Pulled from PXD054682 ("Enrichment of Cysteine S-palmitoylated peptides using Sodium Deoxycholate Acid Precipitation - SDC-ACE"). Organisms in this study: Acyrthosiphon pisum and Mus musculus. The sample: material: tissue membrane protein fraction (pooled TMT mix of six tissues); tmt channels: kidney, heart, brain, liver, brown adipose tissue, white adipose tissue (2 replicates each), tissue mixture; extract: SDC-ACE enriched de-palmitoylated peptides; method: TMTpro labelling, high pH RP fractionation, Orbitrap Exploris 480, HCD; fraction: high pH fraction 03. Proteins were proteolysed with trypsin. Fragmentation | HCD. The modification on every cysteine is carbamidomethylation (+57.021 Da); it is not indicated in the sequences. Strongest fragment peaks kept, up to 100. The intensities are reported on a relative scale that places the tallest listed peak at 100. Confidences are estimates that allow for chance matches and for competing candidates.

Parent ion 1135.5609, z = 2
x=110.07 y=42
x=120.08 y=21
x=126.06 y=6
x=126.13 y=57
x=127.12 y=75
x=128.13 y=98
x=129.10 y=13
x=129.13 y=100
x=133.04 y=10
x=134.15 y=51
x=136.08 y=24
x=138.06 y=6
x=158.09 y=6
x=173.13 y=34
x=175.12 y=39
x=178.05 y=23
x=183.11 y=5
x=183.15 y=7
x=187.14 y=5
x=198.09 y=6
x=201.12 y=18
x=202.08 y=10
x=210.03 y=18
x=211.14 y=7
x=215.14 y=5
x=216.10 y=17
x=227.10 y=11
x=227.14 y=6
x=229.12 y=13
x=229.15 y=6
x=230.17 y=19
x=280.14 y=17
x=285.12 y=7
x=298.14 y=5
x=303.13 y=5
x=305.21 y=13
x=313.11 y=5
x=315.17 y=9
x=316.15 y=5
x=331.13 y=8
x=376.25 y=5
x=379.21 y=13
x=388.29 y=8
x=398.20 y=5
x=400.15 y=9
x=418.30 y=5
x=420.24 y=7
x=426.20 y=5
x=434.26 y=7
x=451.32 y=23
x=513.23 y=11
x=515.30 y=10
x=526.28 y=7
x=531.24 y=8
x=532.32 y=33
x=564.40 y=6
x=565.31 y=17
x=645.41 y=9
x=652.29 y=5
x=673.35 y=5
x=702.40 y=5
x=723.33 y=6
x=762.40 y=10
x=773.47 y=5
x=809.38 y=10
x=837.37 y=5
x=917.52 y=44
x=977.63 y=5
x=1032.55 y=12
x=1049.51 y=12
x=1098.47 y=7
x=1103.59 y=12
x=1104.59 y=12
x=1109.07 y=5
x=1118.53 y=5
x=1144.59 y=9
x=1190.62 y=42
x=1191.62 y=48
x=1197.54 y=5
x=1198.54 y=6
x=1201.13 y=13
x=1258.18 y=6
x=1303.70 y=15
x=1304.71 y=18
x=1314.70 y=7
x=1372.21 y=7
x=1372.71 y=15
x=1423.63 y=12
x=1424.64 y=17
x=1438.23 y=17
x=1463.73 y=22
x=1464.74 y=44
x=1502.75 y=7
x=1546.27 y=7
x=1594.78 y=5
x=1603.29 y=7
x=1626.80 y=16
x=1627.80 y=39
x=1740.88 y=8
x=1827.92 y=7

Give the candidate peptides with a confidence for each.
LDSQSLYCISADGSQLPLFR
Certainty: almost certain, 99%

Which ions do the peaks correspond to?
1191.62 -> y11 13C; 917.52 -> y8; 1190.62 -> y11; 175.12 -> y1; 532.32 -> y4; 136.08 -> Imm-Y; 1463.73 -> y13; 120.08 -> Imm-F; 201.12 -> a2; 1304.71 -> y12 13C; 1626.80 -> y14; 1303.70 -> y12; 229.12 -> b2; 1104.59 -> y10 13C; 1103.59 -> y10; 1032.55 -> y9; 513.23 -> b5-H2O; 515.30 -> y4-NH3; 133.04 -> Imm-C(cam); 645.41 -> y5; 331.13 -> int(DSQ); 531.24 -> b5; 285.12 -> int(SQS-H2O); 158.09 -> y1-NH3; 298.14 -> b3-H2O; 313.11 -> int(DSQ-H2O); 303.13 -> int(SQS); 426.20 -> b4-H2O; 773.47 -> y6; 316.15 -> b3

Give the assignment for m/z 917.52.
You are looking at y8 at m/z 917.52, which corresponds to the last 8 residues (GSQLPLFR), charge 1+.

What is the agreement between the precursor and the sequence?
Taking 1135.5597 as the calculated m/z, the error equals +1.0 ppm.

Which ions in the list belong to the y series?
y1, y4, y5, y6, y8, y9, y10, y11, y12, y13 and y14.